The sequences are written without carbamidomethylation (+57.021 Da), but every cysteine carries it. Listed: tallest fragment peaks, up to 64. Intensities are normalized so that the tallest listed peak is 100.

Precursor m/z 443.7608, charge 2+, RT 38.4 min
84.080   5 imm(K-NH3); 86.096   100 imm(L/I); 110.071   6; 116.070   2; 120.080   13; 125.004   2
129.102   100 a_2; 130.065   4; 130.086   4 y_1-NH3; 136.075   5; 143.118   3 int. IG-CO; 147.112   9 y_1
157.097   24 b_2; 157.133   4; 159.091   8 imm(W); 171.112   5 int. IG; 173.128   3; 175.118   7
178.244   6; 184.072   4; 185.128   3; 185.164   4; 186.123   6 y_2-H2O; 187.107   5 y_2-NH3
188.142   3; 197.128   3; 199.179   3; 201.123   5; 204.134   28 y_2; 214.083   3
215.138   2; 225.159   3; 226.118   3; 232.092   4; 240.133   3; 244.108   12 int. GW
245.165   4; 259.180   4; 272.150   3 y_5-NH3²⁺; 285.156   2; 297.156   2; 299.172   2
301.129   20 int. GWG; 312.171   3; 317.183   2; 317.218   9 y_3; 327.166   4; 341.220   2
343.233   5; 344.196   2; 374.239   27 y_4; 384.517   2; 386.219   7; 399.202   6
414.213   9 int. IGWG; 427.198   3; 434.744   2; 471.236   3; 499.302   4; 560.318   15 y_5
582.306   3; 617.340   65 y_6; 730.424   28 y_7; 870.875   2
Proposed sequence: GVIGWGLGK - confident
Modified residues: none
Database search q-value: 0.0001
From protein: Small ribosomal subunit protein uS5 (rpsE, A0A1P8JJQ5)
Position in protein: 47-55
Species: Prevotella intermedia

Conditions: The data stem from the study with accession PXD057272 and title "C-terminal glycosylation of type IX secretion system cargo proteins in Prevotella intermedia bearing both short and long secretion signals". organism=Prevotella intermedia ATCC 25611 = DSM 20706. Sample conditions: strain: ATCC 25611; medium: brain-heart infusion and tryptic soy broth with hemin, vitamin K and cysteine; time: 24 h growth. Proteolytic enzyme: trypsin. Recorded on Orbitrap Fusion Lumos.